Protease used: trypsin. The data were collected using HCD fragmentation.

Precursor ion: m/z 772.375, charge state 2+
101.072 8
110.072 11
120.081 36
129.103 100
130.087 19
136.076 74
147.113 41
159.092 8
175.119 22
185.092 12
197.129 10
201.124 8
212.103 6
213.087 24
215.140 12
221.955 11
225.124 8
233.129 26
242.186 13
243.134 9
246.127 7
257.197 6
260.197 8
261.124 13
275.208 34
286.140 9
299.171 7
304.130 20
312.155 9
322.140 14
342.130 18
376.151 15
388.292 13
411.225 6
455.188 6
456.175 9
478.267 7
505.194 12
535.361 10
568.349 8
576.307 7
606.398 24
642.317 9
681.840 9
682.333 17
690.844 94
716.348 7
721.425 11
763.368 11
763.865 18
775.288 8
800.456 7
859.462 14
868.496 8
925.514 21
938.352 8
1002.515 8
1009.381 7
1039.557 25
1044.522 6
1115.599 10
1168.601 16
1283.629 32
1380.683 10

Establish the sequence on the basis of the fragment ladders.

Converting the precursor at m/z 772.375 (2+) to neutral mass gives 1542.735 Da.

From the C-terminus, the y series, with water plus one proton (19.018) as its origin:
y1 147.113: +128.095 = K
y2 275.208: +128.095 = K
y3 388.292: +113.084 = L/I
y4 535.361: +147.069 = F
y5 606.398: +71.037 = A
y6 721.425: +115.027 = D
y7 868.496: +147.071 = F
y8 925.514: +57.018 = G
y9 1039.557: +114.043 = N
y10 1168.601: +129.044 = E
y11 1283.629: +115.028 = D
y12 1380.683: +97.054 = P
Subtracting the last y ion from MH+: 163.06 = Y

The b series is read from the N-terminus and starts from a proton (1.007):
b2 261.124: +260.117 = tentatively L/I + M(+15.99), or P + Y, order unknown
b3 376.151: +115.027 = D
b4 505.194: +129.043 = E
b 938.352: +433.158 = a gap of unknown composition

The peptide that matches is YPDENGFDAFLKK, with a calculated mass of 1542.735 Da. The ladders do not distinguish L from I.

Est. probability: 99%
Assigned peaks: {"120.081": "imm(F)", "129.103": "y1-H2O", "130.087": "y1-NH3", "136.076": "imm(Y)", "147.113": "y1", "185.092": "int. PD-CO", "213.087": "int. PD", "233.129": "a2", "242.186": "int. LK", "257.197": "y2-H2O", "261.124": "b2", "275.208": "y2", "342.130": "int. PDE", "376.151": "b3", "388.292": "y3", "456.175": "int. PDEN", "505.194": "b4", "535.361": "y4", "606.398": "y5", "642.317": "y11²⁺", "681.840": "y12-H2O²⁺", "682.333": "y12-NH3²⁺", "690.844": "y12²⁺", "721.425": "y6", "763.368": "parent-H2O²⁺", "763.865": "parent-NH3²⁺", "868.496": "y7", "925.514": "y8", "938.352": "b8", "1039.557": "y9", "1168.601": "y10", "1283.629": "y11", "1380.683": "y12"}